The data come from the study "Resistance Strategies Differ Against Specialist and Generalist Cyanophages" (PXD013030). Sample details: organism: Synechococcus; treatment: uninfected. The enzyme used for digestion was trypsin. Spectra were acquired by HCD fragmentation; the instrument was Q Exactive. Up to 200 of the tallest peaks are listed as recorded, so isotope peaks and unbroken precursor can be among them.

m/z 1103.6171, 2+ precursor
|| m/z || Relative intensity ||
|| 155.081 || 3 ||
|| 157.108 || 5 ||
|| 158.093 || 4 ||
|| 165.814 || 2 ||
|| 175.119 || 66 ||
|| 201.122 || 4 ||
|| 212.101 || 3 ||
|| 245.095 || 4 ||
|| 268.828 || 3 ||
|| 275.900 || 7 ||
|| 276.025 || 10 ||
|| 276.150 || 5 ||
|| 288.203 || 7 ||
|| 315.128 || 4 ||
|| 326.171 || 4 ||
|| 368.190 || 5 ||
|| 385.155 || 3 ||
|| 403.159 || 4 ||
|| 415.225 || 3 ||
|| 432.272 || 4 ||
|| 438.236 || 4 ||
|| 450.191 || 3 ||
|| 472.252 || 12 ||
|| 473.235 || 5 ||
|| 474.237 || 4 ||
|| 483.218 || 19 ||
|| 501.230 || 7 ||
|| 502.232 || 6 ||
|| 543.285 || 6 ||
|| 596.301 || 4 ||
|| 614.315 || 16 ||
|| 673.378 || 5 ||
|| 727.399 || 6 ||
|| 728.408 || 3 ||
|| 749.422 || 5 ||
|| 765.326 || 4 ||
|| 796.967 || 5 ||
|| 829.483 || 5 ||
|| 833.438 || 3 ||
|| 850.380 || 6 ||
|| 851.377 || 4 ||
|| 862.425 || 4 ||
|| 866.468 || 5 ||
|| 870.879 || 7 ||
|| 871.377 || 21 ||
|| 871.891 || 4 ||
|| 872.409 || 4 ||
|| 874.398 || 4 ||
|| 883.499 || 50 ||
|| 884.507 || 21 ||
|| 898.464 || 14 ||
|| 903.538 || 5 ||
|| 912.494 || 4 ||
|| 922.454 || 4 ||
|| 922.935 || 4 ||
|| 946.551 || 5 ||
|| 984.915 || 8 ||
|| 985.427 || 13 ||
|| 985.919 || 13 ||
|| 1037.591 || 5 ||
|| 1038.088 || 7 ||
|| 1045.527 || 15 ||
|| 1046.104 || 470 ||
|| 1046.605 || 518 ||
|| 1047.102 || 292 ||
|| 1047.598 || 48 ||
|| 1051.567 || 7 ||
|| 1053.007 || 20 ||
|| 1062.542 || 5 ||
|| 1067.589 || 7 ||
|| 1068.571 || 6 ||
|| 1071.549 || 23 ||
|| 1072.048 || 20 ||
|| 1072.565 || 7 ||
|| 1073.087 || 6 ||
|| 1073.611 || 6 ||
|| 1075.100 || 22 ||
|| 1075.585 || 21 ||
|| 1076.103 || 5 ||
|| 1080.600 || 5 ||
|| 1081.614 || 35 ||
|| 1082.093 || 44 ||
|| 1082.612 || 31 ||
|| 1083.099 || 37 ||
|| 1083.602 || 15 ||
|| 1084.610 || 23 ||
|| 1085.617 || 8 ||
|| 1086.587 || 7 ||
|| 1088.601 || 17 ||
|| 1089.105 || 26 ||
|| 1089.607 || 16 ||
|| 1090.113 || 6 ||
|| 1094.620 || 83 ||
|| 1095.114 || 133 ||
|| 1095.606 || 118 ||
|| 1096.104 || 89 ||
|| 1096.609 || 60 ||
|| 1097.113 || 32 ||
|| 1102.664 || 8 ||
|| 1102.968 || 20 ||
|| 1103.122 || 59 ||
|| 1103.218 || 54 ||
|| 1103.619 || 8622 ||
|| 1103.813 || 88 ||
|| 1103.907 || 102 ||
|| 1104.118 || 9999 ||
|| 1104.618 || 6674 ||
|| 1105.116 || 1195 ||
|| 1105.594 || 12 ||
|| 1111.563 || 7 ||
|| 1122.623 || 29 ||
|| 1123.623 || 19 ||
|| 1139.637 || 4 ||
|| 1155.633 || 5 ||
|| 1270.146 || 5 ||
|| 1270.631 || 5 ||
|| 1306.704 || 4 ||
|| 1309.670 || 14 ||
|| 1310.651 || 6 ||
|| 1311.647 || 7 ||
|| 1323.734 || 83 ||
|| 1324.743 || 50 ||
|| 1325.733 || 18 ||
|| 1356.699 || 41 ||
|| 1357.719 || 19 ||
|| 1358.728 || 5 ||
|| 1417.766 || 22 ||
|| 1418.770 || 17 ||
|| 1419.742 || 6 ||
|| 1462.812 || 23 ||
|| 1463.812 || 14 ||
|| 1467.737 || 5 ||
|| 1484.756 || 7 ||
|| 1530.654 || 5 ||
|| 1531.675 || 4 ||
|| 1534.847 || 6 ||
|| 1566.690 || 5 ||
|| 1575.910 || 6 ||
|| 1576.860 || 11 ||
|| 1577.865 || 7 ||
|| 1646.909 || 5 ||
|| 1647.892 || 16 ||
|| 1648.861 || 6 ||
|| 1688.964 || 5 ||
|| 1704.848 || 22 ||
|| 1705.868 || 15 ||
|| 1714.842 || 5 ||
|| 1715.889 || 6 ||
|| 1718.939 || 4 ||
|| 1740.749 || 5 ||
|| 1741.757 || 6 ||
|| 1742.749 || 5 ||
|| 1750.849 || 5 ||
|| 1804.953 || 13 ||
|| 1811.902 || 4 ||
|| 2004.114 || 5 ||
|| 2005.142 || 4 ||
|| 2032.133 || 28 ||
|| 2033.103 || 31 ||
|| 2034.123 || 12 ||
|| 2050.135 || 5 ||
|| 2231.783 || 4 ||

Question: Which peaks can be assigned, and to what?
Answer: 175.119 y1 | 288.203 y2 | 829.483 y9 | 1084.610 y12 | 1155.633 y13 | 1323.734 y15 | 796.967 y17^2+ | 946.551 y20^2+ | 1046.104 y23^2+ | 315.128 b4 | 501.230 b6 | 614.315 b7 | 727.399 b8 | 883.499 b9 | 1122.623 b12 | 1646.909 b18 | 2032.133 b23 | 157.108 y1-H2O | 158.093 y1-NH3 | 415.225 y4-NH3 | 472.252 y5-NH3 | 543.285 y6-NH3 | 1067.589 y12-NH3 | 1306.704 y15-NH3 | 1462.812 y16-NH3 | 1575.910 y17-NH3 | 1688.964 y18-NH3 | 1037.591 y23-NH3^2+ | 483.218 b6-H2O | 596.301 b7-H2O | 866.468 b9-NH3 | 1105.594 b12-NH3 | 473.235 a6 | 2004.114 a23 | 1094.620 precursor-H2O^2+ | 1095.114 precursor-NH3^2+ | 1103.619 precursor^2+ | 155.081 int PG | 201.122 int SI | 728.408 b8 isotope | 884.507 b9 isotope | 1038.088 y23-NH3^2+ isotope | 1046.605 y23^2+ isotope | 1047.102 y23^2+ 2nd isotope | 1047.598 y23^2+ 3rd isotope | 1085.617 y12 isotope | 1095.606 precursor-NH3^2+ isotope | 1096.104 precursor-NH3^2+ 2nd isotope | 1096.609 precursor-NH3^2+ 3rd isotope | 1104.118 precursor^2+ isotope | 1104.618 precursor^2+ 2nd isotope | 1105.116 precursor^2+ 3rd isotope | 1123.623 b12 isotope | 1324.743 y15 isotope | 1463.812 y16-NH3 isotope

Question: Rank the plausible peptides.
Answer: DGAASVLIRPAAPGTGVIAGGSIR [99%]

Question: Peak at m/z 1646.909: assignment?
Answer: You are looking at b18 at m/z 1646.909, which corresponds to the first 18 residues (DGAASVLIRPAAPGTGVI), charge 1+.